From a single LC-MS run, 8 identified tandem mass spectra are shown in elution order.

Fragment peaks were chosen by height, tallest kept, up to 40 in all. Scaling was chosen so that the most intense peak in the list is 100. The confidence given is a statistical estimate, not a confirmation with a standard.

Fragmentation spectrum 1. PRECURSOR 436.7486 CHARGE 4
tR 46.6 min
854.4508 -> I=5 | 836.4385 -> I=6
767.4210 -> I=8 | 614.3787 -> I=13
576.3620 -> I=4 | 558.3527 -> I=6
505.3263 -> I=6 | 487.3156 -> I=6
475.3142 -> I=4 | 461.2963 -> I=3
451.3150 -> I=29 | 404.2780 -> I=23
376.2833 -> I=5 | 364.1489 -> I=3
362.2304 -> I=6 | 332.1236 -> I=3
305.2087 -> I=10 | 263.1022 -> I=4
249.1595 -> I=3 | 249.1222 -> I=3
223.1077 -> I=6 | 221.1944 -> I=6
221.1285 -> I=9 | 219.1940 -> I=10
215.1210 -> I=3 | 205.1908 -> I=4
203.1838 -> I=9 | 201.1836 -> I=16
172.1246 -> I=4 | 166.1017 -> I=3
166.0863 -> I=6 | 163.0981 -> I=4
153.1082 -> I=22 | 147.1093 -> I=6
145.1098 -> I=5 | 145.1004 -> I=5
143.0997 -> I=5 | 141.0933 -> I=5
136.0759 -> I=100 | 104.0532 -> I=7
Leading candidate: [+304.2054]-VTFDSYLYK[+304.2054], probability 0.99
Calculated monoisotopic mass: 1742.9704 Da
Neutral mass: 1742.965 Da
Ions assigned:
854.4508 -> I=5 b5 | 836.4385 -> I=6 b5-H2O
767.4210 -> I=8 b4 | 614.3787 -> I=13 y2
576.3620 -> I=4 ? | 558.3527 -> I=6 ?
505.3263 -> I=6 b2 | 487.3156 -> I=6 b2-H2O
475.3142 -> I=4 ? | 461.2963 -> I=3 ?
451.3150 -> I=29 y1 | 404.2780 -> I=23 b1
376.2833 -> I=5 a1 | 364.1489 -> I=3 internal TFD
362.2304 -> I=6 ? | 332.1236 -> I=3 ?
305.2087 -> I=10 tag ion | 263.1022 -> I=4 internal FD
249.1595 -> I=3 ? | 249.1222 -> I=3 internal TF
223.1077 -> I=6 ? | 221.1944 -> I=6 ?
221.1285 -> I=9 internal TF-CO | 219.1940 -> I=10 ?
215.1210 -> I=3 ? | 205.1908 -> I=4 ?
203.1838 -> I=9 ? | 201.1836 -> I=16 ?
172.1246 -> I=4 ? | 166.1017 -> I=3 ?
166.0863 -> I=6 ? | 163.0981 -> I=4 ?
153.1082 -> I=22 ? | 147.1093 -> I=6 ?
145.1098 -> I=5 ? | 145.1004 -> I=5 ?
143.0997 -> I=5 ? | 141.0933 -> I=5 ?
136.0759 -> I=100 imm Y | 104.0532 -> I=7 ?

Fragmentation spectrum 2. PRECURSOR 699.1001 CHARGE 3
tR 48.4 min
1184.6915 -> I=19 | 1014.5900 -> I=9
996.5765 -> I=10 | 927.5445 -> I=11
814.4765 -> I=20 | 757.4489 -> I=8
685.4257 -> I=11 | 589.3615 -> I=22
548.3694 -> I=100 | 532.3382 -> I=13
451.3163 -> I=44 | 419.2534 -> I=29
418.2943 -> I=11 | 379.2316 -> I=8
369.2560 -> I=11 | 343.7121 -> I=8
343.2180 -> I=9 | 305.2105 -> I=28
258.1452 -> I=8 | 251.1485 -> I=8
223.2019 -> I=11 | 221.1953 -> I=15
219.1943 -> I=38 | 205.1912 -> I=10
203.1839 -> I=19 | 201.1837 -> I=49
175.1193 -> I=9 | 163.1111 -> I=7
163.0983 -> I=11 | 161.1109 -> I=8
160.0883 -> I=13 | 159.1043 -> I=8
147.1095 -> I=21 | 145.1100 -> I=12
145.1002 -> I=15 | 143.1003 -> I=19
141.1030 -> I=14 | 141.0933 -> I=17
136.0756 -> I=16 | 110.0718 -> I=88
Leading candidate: [+304.2054]-NLGPAGISIGILHPK[+304.2054], probability 0.99
Calculated monoisotopic mass: 2094.2775 Da
Neutral mass: 2094.278 Da
Ions assigned:
1184.6915 -> I=19 b10 | 1014.5900 -> I=9 b8
996.5765 -> I=10 b8-H2O | 927.5445 -> I=11 b7
814.4765 -> I=20 b6 | 757.4489 -> I=8 b5
685.4257 -> I=11 y3 | 589.3615 -> I=22 b3
548.3694 -> I=100 y2 | 532.3382 -> I=13 b2
451.3163 -> I=44 y1 | 419.2534 -> I=29 b1
418.2943 -> I=11 ? | 379.2316 -> I=8 ?
369.2560 -> I=11 ? | 343.7121 -> I=8 ?
343.2180 -> I=9 y3²⁺ | 305.2105 -> I=28 tag ion
258.1452 -> I=8 internal GIS | 251.1485 -> I=8 internal LH
223.2019 -> I=11 ? | 221.1953 -> I=15 ?
219.1943 -> I=38 ? | 205.1912 -> I=10 ?
203.1839 -> I=19 ? | 201.1837 -> I=49 ?
175.1193 -> I=9 ? | 163.1111 -> I=7 ?
163.0983 -> I=11 ? | 161.1109 -> I=8 ?
160.0883 -> I=13 ? | 159.1043 -> I=8 ?
147.1095 -> I=21 ? | 145.1100 -> I=12 ?
145.1002 -> I=15 ? | 143.1003 -> I=19 ?
141.1030 -> I=14 ? | 141.0933 -> I=17 ?
136.0756 -> I=16 ? | 110.0718 -> I=88 imm H

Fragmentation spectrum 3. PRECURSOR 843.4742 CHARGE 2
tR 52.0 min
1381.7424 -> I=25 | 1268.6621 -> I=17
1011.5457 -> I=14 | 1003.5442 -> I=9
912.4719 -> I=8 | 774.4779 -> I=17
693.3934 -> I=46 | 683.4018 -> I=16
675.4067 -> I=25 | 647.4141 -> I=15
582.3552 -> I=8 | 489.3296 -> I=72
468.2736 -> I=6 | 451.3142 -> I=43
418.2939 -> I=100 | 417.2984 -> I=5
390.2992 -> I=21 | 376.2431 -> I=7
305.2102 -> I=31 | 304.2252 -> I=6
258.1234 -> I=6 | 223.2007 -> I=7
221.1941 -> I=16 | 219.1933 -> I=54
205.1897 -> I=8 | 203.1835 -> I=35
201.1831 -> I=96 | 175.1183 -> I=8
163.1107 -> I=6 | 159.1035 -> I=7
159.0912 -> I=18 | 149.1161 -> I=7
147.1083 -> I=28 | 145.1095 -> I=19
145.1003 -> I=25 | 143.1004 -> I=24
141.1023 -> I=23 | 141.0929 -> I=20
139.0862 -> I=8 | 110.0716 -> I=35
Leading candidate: [+304.2054]-LAWVNDTMK[+304.2054], probability 0.99
Calculated monoisotopic mass: 1684.9432 Da
Neutral mass: 1684.934 Da
Ions assigned:
1381.7424 -> I=25 ? | 1268.6621 -> I=17 y8
1011.5457 -> I=14 y6 | 1003.5442 -> I=9 b6
912.4719 -> I=8 y5 | 774.4779 -> I=17 b4
693.3934 -> I=46 ? | 683.4018 -> I=16 y3
675.4067 -> I=25 b3 | 647.4141 -> I=15 a3
582.3552 -> I=8 y2 | 489.3296 -> I=72 b2
468.2736 -> I=6 ? | 451.3142 -> I=43 y1
418.2939 -> I=100 b1 | 417.2984 -> I=5 ?
390.2992 -> I=21 a1 | 376.2431 -> I=7 ?
305.2102 -> I=31 tag ion | 304.2252 -> I=6 ?
258.1234 -> I=6 internal AW | 223.2007 -> I=7 ?
221.1941 -> I=16 ? | 219.1933 -> I=54 ?
205.1897 -> I=8 ? | 203.1835 -> I=35 ?
201.1831 -> I=96 ? | 175.1183 -> I=8 ?
163.1107 -> I=6 ? | 159.1035 -> I=7 ?
159.0912 -> I=18 imm W | 149.1161 -> I=7 ?
147.1083 -> I=28 ? | 145.1095 -> I=19 ?
145.1003 -> I=25 ? | 143.1004 -> I=24 ?
141.1023 -> I=23 ? | 141.0929 -> I=20 ?
139.0862 -> I=8 ? | 110.0716 -> I=35 ?

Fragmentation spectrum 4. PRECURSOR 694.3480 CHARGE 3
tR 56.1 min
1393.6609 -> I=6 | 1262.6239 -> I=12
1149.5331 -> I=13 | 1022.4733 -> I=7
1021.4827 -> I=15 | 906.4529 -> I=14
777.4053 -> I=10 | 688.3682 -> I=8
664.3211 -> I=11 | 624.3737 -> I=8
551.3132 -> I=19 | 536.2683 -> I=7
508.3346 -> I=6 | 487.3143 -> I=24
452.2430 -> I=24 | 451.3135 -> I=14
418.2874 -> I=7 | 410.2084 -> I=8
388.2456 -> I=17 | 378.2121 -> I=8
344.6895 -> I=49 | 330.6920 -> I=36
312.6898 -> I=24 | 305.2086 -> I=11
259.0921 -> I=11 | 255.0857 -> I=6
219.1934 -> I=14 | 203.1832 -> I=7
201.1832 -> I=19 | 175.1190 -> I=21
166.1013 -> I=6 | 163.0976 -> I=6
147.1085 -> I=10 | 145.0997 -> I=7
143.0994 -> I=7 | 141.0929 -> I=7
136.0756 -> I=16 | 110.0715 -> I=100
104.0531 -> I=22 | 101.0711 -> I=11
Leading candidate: [+304.2054]-M[+15.9949]VHMLQDELQMVMR, probability 0.99
Calculated monoisotopic mass: 2080.0244 Da
Neutral mass: 2080.022 Da
Ions assigned:
1393.6609 -> I=6 y11 | 1262.6239 -> I=12 y10
1149.5331 -> I=13 y9 | 1022.4733 -> I=7 ?
1021.4827 -> I=15 y8 | 906.4529 -> I=14 y7
777.4053 -> I=10 y6 | 688.3682 -> I=8 b3
664.3211 -> I=11 y5 | 624.3737 -> I=8 b3-CH4SO
551.3132 -> I=19 b2 | 536.2683 -> I=7 y4
508.3346 -> I=6 ? | 487.3143 -> I=24 b2-CH4SO
452.2430 -> I=24 b1 | 451.3135 -> I=14 ?
418.2874 -> I=7 ? | 410.2084 -> I=8 b4²⁺
388.2456 -> I=17 ? | 378.2121 -> I=8 ?
344.6895 -> I=49 b3²⁺ | 330.6920 -> I=36 ?
312.6898 -> I=24 ? | 305.2086 -> I=11 tag ion
259.0921 -> I=11 ? | 255.0857 -> I=6 ?
219.1934 -> I=14 ? | 203.1832 -> I=7 ?
201.1832 -> I=19 ? | 175.1190 -> I=21 y1
166.1013 -> I=6 ? | 163.0976 -> I=6 ?
147.1085 -> I=10 ? | 145.0997 -> I=7 ?
143.0994 -> I=7 ? | 141.0929 -> I=7 ?
136.0756 -> I=16 ? | 110.0715 -> I=100 imm H
104.0531 -> I=22 imm M | 101.0711 -> I=11 imm Q

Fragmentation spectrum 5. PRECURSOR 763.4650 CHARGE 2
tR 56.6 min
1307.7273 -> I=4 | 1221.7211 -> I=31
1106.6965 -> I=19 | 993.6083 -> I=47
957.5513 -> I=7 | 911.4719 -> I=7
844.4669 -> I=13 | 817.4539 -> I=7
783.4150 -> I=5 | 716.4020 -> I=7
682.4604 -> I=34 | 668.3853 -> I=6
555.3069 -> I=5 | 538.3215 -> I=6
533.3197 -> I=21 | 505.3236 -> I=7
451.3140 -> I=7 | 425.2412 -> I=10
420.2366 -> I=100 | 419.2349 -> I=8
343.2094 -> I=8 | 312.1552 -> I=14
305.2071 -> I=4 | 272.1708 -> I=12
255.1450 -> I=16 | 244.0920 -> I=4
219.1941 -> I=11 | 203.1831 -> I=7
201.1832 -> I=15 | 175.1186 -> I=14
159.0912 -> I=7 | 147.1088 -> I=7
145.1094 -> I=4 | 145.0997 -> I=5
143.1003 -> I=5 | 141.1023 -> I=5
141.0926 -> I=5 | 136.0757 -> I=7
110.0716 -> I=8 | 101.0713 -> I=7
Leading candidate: [+304.2054]-DIPVDILLAPR, probability 0.99
Calculated monoisotopic mass: 1524.9182 Da
Neutral mass: 1524.915 Da
Ions assigned:
1307.7273 -> I=4 ? | 1221.7211 -> I=31 ?
1106.6965 -> I=19 y10 | 993.6083 -> I=47 y9
957.5513 -> I=7 b6 | 911.4719 -> I=7 ?
844.4669 -> I=13 b5 | 817.4539 -> I=7 ?
783.4150 -> I=5 ? | 716.4020 -> I=7 ?
682.4604 -> I=34 y6 | 668.3853 -> I=6 ?
555.3069 -> I=5 ? | 538.3215 -> I=6 internal PVDIL
533.3197 -> I=21 b2 | 505.3236 -> I=7 a2
451.3140 -> I=7 ? | 425.2412 -> I=10 internal IPVD
420.2366 -> I=100 b1 | 419.2349 -> I=8 ?
343.2094 -> I=8 y3 | 312.1552 -> I=14 internal PVD
305.2071 -> I=4 ? | 272.1708 -> I=12 y2
255.1450 -> I=16 y2-NH3 | 244.0920 -> I=4 ?
219.1941 -> I=11 ? | 203.1831 -> I=7 ?
201.1832 -> I=15 ? | 175.1186 -> I=14 y1
159.0912 -> I=7 ? | 147.1088 -> I=7 ?
145.1094 -> I=4 ? | 145.0997 -> I=5 ?
143.1003 -> I=5 ? | 141.1023 -> I=5 ?
141.0926 -> I=5 ? | 136.0757 -> I=7 ?
110.0716 -> I=8 ? | 101.0713 -> I=7 ?

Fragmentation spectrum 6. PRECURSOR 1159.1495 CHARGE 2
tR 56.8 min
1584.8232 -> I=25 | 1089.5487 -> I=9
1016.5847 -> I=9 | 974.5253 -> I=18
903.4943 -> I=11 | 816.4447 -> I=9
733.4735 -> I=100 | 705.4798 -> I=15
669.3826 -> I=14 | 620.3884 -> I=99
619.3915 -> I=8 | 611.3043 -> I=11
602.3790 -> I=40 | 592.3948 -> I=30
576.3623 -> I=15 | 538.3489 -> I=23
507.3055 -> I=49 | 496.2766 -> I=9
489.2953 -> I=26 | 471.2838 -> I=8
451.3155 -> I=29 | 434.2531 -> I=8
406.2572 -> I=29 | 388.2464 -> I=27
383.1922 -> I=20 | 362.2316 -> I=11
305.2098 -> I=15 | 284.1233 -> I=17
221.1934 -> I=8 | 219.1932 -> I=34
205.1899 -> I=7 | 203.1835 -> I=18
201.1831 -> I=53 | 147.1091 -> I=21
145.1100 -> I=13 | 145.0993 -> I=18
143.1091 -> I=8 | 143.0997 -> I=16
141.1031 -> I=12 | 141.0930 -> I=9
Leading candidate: [+304.2054]-TTLLPGEVIDASFMSK[+304.2054], probability 0.99
Calculated monoisotopic mass: 2316.2860 Da
Neutral mass: 2316.284 Da
Ions assigned:
1584.8232 -> I=25 y12 | 1089.5487 -> I=9 y7
1016.5847 -> I=9 b7 | 974.5253 -> I=18 y6
903.4943 -> I=11 y5 | 816.4447 -> I=9 y4
733.4735 -> I=100 b4 | 705.4798 -> I=15 a4
669.3826 -> I=14 y3 | 620.3884 -> I=99 b3
619.3915 -> I=8 ? | 611.3043 -> I=11 internal PGEVID
602.3790 -> I=40 b3-H2O | 592.3948 -> I=30 a3
576.3623 -> I=15 ? | 538.3489 -> I=23 y2
507.3055 -> I=49 b2 | 496.2766 -> I=9 internal PGEVI
489.2953 -> I=26 b2-H2O | 471.2838 -> I=8 ?
451.3155 -> I=29 y1 | 434.2531 -> I=8 ?
406.2572 -> I=29 b1 | 388.2464 -> I=27 ?
383.1922 -> I=20 internal PGEV | 362.2316 -> I=11 ?
305.2098 -> I=15 tag ion | 284.1233 -> I=17 internal PGE
221.1934 -> I=8 ? | 219.1932 -> I=34 ?
205.1899 -> I=7 ? | 203.1835 -> I=18 ?
201.1831 -> I=53 ? | 147.1091 -> I=21 ?
145.1100 -> I=13 ? | 145.0993 -> I=18 ?
143.1091 -> I=8 ? | 143.0997 -> I=16 ?
141.1031 -> I=12 ? | 141.0930 -> I=9 ?

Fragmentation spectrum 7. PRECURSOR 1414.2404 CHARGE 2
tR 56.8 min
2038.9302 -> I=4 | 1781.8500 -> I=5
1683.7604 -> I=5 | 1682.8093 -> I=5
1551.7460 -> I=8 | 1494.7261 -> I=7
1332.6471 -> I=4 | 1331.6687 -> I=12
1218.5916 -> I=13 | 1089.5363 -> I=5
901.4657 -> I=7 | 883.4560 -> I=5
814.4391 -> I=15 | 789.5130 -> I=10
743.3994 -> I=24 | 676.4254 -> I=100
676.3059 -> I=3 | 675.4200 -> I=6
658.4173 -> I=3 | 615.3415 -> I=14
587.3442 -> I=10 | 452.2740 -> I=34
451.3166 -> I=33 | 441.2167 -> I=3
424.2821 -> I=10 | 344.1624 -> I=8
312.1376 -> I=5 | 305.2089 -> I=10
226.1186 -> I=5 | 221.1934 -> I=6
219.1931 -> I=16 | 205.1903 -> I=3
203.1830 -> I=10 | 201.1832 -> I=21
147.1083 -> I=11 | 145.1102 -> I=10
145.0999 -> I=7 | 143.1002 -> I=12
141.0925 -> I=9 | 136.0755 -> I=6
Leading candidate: [+304.2054]-FYQASTSELYGMVQEIPQK[+304.2054], probability 0.99
Calculated monoisotopic mass: 2826.4723 Da
Neutral mass: 2826.466 Da
Ions assigned:
2038.9302 -> I=4 b15 | 1781.8500 -> I=5 b13
1683.7604 -> I=5 ? | 1682.8093 -> I=5 b12
1551.7460 -> I=8 b11 | 1494.7261 -> I=7 b10
1332.6471 -> I=4 ? | 1331.6687 -> I=12 b9
1218.5916 -> I=13 b8 | 1089.5363 -> I=5 b7
901.4657 -> I=7 b5 | 883.4560 -> I=5 b5-H2O
814.4391 -> I=15 b4 | 789.5130 -> I=10 y4
743.3994 -> I=24 b3 | 676.4254 -> I=100 y3
676.3059 -> I=3 ? | 675.4200 -> I=6 ?
658.4173 -> I=3 y3-H2O | 615.3415 -> I=14 b2
587.3442 -> I=10 a2 | 452.2740 -> I=34 b1
451.3166 -> I=33 y1 | 441.2167 -> I=3 ?
424.2821 -> I=10 a1 | 344.1624 -> I=8 ?
312.1376 -> I=5 ? | 305.2089 -> I=10 tag ion
226.1186 -> I=5 internal PQ | 221.1934 -> I=6 ?
219.1931 -> I=16 ? | 205.1903 -> I=3 ?
203.1830 -> I=10 ? | 201.1832 -> I=21 ?
147.1083 -> I=11 ? | 145.1102 -> I=10 ?
145.0999 -> I=7 ? | 143.1002 -> I=12 ?
141.0925 -> I=9 ? | 136.0755 -> I=6 imm Y

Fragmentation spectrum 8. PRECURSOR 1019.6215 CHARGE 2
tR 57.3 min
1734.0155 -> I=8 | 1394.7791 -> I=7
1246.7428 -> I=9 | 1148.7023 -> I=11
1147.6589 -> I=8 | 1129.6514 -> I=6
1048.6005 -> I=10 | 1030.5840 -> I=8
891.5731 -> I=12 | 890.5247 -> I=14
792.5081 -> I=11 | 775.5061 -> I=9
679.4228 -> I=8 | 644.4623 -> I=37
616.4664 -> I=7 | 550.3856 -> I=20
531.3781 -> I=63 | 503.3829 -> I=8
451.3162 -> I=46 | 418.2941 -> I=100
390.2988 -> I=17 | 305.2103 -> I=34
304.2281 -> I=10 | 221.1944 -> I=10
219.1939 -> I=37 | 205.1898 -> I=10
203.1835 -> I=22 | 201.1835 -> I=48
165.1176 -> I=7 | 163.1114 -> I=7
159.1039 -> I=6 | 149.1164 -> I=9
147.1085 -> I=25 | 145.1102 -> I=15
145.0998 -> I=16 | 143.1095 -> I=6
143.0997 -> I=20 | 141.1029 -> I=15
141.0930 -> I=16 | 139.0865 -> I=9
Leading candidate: [+304.2054]-ILIMDGTVVLEVK[+304.2054], probability 0.99
Calculated monoisotopic mass: 2037.2369 Da
Neutral mass: 2037.228 Da
Ions assigned:
1734.0155 -> I=8 ? | 1394.7791 -> I=7 y10
1246.7428 -> I=9 b9 | 1148.7023 -> I=11 y8
1147.6589 -> I=8 b8 | 1129.6514 -> I=6 b8-H2O
1048.6005 -> I=10 b7 | 1030.5840 -> I=8 b7-H2O
891.5731 -> I=12 y5 | 890.5247 -> I=14 b5
792.5081 -> I=11 y4 | 775.5061 -> I=9 b4
679.4228 -> I=8 y3 | 644.4623 -> I=37 b3
616.4664 -> I=7 a3 | 550.3856 -> I=20 y2
531.3781 -> I=63 b2 | 503.3829 -> I=8 a2
451.3162 -> I=46 y1 | 418.2941 -> I=100 b1
390.2988 -> I=17 a1 | 305.2103 -> I=34 tag ion
304.2281 -> I=10 ? | 221.1944 -> I=10 ?
219.1939 -> I=37 ? | 205.1898 -> I=10 ?
203.1835 -> I=22 ? | 201.1835 -> I=48 ?
165.1176 -> I=7 ? | 163.1114 -> I=7 ?
159.1039 -> I=6 ? | 149.1164 -> I=9 ?
147.1085 -> I=25 ? | 145.1102 -> I=15 ?
145.0998 -> I=16 ? | 143.1095 -> I=6 ?
143.0997 -> I=20 ? | 141.1029 -> I=15 ?
141.0930 -> I=16 ? | 139.0865 -> I=9 ?

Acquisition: Species sampled: Prorocentrum donghaiense. Recorded for this sample: material: cells; medium: K medium in filtered seawater (30 psu); itraq mix: 19, 22, 25 and 28 °C, two biological replicates each. Proteins were subjected to digestion with trypsin. Recorded with HCD fragmentation (instrument: Q Exactive).